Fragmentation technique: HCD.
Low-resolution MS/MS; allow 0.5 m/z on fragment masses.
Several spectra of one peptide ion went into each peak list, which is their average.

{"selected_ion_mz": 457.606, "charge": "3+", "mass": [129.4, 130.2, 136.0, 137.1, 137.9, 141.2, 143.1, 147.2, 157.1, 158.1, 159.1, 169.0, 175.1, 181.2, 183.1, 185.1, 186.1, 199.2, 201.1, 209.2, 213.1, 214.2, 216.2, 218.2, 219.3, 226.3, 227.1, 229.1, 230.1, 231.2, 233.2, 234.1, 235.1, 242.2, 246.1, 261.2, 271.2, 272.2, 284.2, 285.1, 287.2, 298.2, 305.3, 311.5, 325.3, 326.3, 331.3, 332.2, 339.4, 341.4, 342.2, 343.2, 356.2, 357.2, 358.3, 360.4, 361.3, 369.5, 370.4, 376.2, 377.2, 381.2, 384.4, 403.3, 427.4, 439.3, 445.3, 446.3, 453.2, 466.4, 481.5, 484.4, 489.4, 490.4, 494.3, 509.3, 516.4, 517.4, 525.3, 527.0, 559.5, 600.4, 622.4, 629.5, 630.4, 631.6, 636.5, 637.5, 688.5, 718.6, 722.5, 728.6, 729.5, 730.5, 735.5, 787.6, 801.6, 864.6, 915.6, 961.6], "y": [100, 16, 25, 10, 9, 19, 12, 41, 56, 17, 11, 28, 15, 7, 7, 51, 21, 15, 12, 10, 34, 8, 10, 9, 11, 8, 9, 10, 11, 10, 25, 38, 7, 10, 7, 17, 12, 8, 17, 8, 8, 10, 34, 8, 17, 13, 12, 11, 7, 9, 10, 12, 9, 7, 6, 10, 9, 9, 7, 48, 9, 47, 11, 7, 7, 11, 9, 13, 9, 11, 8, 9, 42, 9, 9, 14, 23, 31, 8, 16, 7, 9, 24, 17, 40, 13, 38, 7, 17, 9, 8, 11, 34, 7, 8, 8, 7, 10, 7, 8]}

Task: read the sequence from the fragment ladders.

The 3+ precursor at m/z 457.606 corresponds to a neutral mass of 1369.796 Da.

In the y series, reading runs from the C-terminus and begins at water plus a proton (19.018):
y1 147.2: +128.2 = K/Q
y2 234.1: +86.9 = S
y3 305.3: +71.2 = A
y4 376.2: +70.9 = A
y5 489.4: +113.2 = L/I
y6 636.5: +147.1 = F
y8 864.6: +228.1 = a gap that fits D + L/I, or E + V, or M + P, or N + N (order open)
y9 961.6: +97.0 = P
Intact peptide (MH+) less the final y ion: 409.2 = residues left unassigned

b ladder from the N-terminus, baseline proton = 1.007:
b2 242.2: +241.2 = a gap that fits K/Q + L/I (order open)
b3 339.4: +97.2 = P
b(n) 622.4: +283.0 = a gap that fits P + W (order open)
b(n) 735.5: +113.1 = L/I

Joining the ladders at b 339.4 and y 961.6: 70.8 = A
Joining the ladders at b 622.4 and y 864.6: 115.2 = D

Sequence with mass gaps: <241.2>PAPDLFLAAS(K/Q). Mass does not tell L from I, so L stands for either.

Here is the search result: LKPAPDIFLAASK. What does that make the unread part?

The gap of 241.2 is LK, calculated 241.179.
Peptide mass: 1369.797 Da (calculated).

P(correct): 0.99
Labelled peaks:
147.2 → y1
234.1 → y2
305.3 → y3
376.2 → y4
489.4 → y5
636.5 → y6
864.6 → y8
961.6 → y9
481.5 → y9++
629.5 → y12++
242.2 → b2
339.4 → b3
622.4 → b6
735.5 → b7
216.2 → y2-H2O
287.2 → y3-H2O
377.2 → y4 M+1
637.5 → y6 M+1